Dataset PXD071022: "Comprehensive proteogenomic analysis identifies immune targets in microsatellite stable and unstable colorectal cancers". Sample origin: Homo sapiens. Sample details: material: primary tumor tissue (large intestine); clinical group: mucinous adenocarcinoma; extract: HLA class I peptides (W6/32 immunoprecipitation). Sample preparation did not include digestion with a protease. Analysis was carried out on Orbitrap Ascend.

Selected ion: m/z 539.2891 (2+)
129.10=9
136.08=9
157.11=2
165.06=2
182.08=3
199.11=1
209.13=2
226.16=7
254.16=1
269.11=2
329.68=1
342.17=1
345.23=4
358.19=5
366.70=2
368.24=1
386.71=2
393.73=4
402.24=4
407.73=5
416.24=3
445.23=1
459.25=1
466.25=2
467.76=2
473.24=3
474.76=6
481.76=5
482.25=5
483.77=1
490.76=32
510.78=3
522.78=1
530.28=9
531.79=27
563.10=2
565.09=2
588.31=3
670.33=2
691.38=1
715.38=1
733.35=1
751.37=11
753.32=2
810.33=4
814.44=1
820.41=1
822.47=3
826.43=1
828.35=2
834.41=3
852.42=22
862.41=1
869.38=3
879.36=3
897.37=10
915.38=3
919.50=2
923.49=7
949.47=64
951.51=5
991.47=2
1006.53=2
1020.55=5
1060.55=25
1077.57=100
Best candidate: KPTYQDRVA
P(correct): 99%
Chemical formula: C47H76N14O15 | Theoretical neutral mass: 1076.5615 Da | Error: +2.0 ppm | Share of listed intensity explained: 52% | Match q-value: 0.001 | Protein match: Sodium/potassium-transporting ATPase subunit beta-1 (ATP1B1, P05026) | Protein positions: 65-73 | Protein's organism: Homo sapiens
Fragment matches: 345.23 y3, 588.31 y5, 751.37 y6, 852.42 y7, 949.47 y8, 226.16 b2, 733.35 b6, 445.23 b7(2+), 834.41 y7-H2O, 209.13 b2-NH3, 473.24 b4-NH3, 530.28 prec-H2O(2+), 1077.57 prec, 136.08 immonium Y